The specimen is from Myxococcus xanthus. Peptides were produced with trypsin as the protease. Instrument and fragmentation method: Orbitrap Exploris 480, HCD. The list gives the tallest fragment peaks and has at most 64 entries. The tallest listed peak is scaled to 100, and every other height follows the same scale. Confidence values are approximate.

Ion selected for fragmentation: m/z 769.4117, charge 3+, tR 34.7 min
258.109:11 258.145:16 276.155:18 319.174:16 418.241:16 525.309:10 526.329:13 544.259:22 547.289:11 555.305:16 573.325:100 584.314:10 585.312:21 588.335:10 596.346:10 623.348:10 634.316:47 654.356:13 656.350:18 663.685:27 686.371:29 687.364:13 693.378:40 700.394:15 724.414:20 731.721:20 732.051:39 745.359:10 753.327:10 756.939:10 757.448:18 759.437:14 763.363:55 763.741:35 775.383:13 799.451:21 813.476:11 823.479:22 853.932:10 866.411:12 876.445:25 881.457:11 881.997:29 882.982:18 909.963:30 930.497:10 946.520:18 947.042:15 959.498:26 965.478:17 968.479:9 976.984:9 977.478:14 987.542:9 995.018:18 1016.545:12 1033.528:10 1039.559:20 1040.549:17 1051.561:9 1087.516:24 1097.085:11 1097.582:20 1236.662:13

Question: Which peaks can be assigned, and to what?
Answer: y2+ at 276.155, y12++ at 700.394, y13++ at 756.939, y14++ at 813.476, y15++ at 881.997, y16++ at 946.520, y18++ at 1039.559, y18+++ at 693.378, y19++ at 1097.085, y19+++ at 731.721, b13++ at 775.383, b15++ at 881.457, b16++ at 909.963, b17++ at 959.498, a3+ at 258.145, p-NH3+++ at 763.741, y19+++ M+1 at 732.051, y19++ M+1 at 1097.582

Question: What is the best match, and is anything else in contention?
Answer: LDGEEHLILREEDVLGVIEK, 0.99
Apparently also in the isolation window: VAQELAQLTGHPFVTAPNKFEALAANDALVQAHGALK, 5+, precursor 769.01. Ions: y6+ at 596.346, y7+ at 724.414, y8+ at 823.479, y12+ at 1236.662